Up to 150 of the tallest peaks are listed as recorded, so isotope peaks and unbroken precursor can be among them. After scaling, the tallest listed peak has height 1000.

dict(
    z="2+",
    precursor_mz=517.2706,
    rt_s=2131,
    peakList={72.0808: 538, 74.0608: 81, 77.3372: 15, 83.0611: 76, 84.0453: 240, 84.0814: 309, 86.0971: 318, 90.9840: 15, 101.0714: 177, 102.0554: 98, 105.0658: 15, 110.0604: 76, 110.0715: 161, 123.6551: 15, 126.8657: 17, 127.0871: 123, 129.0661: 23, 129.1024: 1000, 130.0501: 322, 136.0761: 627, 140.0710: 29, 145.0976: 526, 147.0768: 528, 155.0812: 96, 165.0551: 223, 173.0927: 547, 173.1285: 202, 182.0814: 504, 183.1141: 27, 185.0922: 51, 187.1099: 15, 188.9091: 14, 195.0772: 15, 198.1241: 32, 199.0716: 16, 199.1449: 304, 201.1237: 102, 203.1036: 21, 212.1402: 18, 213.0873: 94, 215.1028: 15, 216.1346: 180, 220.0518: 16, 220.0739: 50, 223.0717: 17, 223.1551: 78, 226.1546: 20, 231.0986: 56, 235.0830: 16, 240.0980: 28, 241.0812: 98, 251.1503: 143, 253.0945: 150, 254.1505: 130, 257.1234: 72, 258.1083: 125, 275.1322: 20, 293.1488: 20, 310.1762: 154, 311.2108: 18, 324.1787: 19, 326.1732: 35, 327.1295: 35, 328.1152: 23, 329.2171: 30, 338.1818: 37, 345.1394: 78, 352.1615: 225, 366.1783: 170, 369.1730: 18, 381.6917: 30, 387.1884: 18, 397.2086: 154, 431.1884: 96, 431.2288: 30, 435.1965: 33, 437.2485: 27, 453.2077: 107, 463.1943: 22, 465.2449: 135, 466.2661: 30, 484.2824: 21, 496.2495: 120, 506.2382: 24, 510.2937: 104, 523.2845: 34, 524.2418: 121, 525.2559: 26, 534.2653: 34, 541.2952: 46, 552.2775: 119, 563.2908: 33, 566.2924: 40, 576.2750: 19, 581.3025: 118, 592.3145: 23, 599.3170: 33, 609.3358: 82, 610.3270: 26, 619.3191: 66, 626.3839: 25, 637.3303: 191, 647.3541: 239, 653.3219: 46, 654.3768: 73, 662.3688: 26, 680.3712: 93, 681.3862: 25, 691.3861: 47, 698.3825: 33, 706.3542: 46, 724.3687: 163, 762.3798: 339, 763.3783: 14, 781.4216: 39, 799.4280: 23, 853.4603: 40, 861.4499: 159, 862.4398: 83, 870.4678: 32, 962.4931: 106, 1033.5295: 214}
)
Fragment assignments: y1+ +Y = 182.0814, y2+ +K = 310.1762, y3+ +S = 397.2086, y4+ +L = 510.2937, y5+ +H = 647.3541, y5++ = 324.1787, y6+ +D = 762.3798, y6++ = 381.6917, y7+ +V = 861.4499, y7++ = 431.2288, y8+ +T = 962.4931, b2+ +AT = 173.0927, b4+ +VD = 387.1884, b5+ +H = 524.2418, b6+ +L = 637.3303, b7+ +S = 724.3687, y2-NH3+ = 293.1488, b2-H2O+ = 155.0812, b3-H2O+ = 254.1505, b4-H2O+ = 369.1730, b5-H2O+ = 506.2382, b6-H2O+ = 619.3191, b7-H2O+ = 706.3542, a2+ = 145.0976, a5+ = 496.2495, a6+ = 609.3358, p+ = 1033.5295, internal TV-CO = 173.1285, internal TV-H2O = 183.1141, internal VD-CO = 187.1099, internal SK-H2O = 198.1241, internal TV = 201.1237, internal VD = 215.1028, internal SK = 216.1346, internal HL-CO = 223.1551, internal HL = 251.1503, internal DH = 253.0945, internal LSK-H2O = 311.2108, internal LSK = 329.2171, internal HLS = 338.1818, internal VDH = 352.1615, internal DHL = 366.1783, internal TVDH = 453.2077, internal VDHL = 465.2449, V immonium = 72.0808, T immonium = 74.0608, K-NH3 immonium = 84.0814, L/I immonium = 86.0971, H immonium = 110.0715, Y immonium = 136.0761, y6+ iso1 = 763.3783
ID: ATVDHLSKY
Estimated probability: 99%
Close rivals: -
PTMs: none; Elemental formula: C46H72N12O15; Calculated monoisotopic mass: 1032.5240 Da; Precursor error: +2.5 ppm; Backbone bonds with an ion: 8 of 8; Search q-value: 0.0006; Measured neutral mass: 1032.527 Da

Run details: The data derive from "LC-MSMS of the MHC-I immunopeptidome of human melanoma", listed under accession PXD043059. Sample origin: Homo sapiens. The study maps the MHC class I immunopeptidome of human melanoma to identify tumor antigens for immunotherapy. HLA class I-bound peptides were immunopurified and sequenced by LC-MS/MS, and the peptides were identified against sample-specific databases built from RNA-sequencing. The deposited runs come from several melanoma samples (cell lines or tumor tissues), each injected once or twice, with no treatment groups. The sample: extract: MHC class I immunoprecipitated peptides. Enzyme field: none; sample not digested. The spectra were recorded on orbitrap.